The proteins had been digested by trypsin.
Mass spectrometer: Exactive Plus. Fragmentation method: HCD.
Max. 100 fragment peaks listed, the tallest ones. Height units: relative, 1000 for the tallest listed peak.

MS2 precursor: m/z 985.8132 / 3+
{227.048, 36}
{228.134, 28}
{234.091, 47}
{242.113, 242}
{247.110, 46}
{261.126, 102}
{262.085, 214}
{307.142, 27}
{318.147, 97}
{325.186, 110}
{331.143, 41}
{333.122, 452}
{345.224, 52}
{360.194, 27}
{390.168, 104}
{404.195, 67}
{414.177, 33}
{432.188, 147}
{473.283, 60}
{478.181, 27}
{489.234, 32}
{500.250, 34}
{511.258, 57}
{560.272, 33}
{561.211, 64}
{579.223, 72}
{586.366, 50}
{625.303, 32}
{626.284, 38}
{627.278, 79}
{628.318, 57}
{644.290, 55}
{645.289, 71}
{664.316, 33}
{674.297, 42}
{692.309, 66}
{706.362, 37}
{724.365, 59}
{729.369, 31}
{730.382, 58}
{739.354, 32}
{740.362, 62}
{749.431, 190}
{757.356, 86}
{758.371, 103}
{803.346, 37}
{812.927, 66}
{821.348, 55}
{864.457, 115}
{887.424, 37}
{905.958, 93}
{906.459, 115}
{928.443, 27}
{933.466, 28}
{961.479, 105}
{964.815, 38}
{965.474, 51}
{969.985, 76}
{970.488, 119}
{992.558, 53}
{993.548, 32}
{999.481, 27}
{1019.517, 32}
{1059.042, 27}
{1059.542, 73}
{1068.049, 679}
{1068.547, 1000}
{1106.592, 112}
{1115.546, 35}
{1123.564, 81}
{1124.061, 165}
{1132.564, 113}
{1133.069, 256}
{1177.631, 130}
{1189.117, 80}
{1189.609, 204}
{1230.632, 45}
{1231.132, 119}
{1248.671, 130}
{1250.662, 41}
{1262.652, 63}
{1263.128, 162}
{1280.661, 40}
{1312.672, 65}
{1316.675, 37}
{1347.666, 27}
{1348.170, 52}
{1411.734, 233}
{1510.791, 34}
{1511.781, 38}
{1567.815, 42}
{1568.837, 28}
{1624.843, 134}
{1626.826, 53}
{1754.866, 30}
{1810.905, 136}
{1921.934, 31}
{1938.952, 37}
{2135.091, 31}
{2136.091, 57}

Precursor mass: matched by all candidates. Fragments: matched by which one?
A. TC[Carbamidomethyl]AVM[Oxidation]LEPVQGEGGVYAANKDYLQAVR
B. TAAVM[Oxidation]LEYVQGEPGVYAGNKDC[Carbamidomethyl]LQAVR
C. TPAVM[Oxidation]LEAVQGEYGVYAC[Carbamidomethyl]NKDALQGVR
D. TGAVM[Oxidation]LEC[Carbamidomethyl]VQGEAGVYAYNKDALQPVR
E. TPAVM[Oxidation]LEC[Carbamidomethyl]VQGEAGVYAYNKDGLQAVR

Chosen: A (TC[Carbamidomethyl]AVM[Oxidation]LEPVQGEGGVYAANKDYLQAVR).

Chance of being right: 0.99
Assigned peaks: 228.134 -> internal VQ, 234.091 -> a2, 247.110 -> internal VM[Oxidation], 261.126 -> internal M[Oxidation]L, 262.085 -> b2, 318.147 -> internal AVM[Oxidation], 325.186 -> internal PVQ, 331.143 -> internal C[Carbamidomethyl]AV, 333.122 -> b3, 345.224 -> y3, 360.194 -> internal VM[Oxidation]L, 390.168 -> internal M[Oxidation]LE, 404.195 -> a4, 414.177 -> b4-H2O, 432.188 -> b4, 473.283 -> y4, 478.181 -> internal C[Carbamidomethyl]AVM[Oxidation], 489.234 -> internal VM[Oxidation]LE, 561.211 -> b5-H2O, 579.223 -> b5, 586.366 -> y5, 664.316 -> a6, 674.297 -> b6-H2O, 692.309 -> b6, 706.362 -> y12 2+, 749.431 -> y6, 757.356 -> b7-CH4SO, 803.346 -> b7-H2O, 812.927 -> y15 2+, 821.348 -> b7, 864.457 -> y7, 905.958 -> y17 2+, 906.459 -> y17 2+ 13C, 961.479 -> y18-NH3 2+, 969.985 -> y18 2+, 970.488 -> y18 2+ 13C, 992.558 -> y8, 1019.517 -> y19 2+, 1059.042 -> y20-H2O 2+, 1059.542 -> y20-NH3 2+, 1068.049 -> y20 2+, 1068.547 -> y20 2+ 13C, 1106.592 -> y9, 1123.564 -> y21-H2O 2+, 1124.061 -> y21-NH3 2+, 1132.564 -> y21 2+, 1133.069 -> y21 2+ 13C, 1177.631 -> y10, 1189.117 -> y22 2+, 1189.609 -> y22 2+ 13C, 1248.671 -> y11, 1347.666 -> y25 2+, 1348.170 -> y25 2+ 13C, 1411.734 -> y12, 1510.791 -> y13, 1567.815 -> y14, 1624.843 -> y15, 1810.905 -> y17, 1921.934 -> y18-NH3, 1938.952 -> y18, 2135.091 -> y20, 2136.091 -> y20 13C